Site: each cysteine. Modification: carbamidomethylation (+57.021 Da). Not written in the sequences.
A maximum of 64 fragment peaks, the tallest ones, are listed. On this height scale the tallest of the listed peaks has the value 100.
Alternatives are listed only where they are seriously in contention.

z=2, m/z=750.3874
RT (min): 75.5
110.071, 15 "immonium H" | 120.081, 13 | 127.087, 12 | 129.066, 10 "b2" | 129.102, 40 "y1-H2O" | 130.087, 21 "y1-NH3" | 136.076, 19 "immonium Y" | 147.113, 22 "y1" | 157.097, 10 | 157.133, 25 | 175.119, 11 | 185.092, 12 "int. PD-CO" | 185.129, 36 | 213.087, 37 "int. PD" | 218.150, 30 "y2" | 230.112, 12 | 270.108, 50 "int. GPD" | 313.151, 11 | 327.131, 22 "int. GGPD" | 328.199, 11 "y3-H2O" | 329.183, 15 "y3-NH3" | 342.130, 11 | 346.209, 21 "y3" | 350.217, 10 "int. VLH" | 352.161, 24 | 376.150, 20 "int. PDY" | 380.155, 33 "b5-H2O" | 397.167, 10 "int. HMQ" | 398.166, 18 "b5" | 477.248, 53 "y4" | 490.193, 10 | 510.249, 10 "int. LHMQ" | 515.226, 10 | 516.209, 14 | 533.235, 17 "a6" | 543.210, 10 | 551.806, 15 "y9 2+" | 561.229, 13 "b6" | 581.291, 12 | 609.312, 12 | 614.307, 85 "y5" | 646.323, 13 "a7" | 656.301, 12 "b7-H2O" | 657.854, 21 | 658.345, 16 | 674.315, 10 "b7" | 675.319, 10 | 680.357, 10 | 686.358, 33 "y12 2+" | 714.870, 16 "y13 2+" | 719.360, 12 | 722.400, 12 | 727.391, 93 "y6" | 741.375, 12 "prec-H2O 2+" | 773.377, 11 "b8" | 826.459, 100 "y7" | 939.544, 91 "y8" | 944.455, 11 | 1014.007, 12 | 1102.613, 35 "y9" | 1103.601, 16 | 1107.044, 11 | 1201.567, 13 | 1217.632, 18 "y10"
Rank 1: AGGPDYLVLHMQAK (0.99)
Modifications: none; Formula: C67H106N18O19S; Explained intensity: 74%; Bond coverage: 12 of 13; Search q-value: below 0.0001; Protein's organism: Bacillus atrophaeus; Neutral mass: 1498.760 Da; Order not shown by the fragments: G3-P4

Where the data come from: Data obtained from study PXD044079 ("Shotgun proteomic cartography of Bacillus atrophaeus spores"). Source species: Bacillus atrophaeus ATCC 9372. The sample: strain: ATCC 9372; material: spores; extract: SDS-PAGE single band, trypsin digest. The digestion used trypsin. Acquisition was done on Q Exactive HF.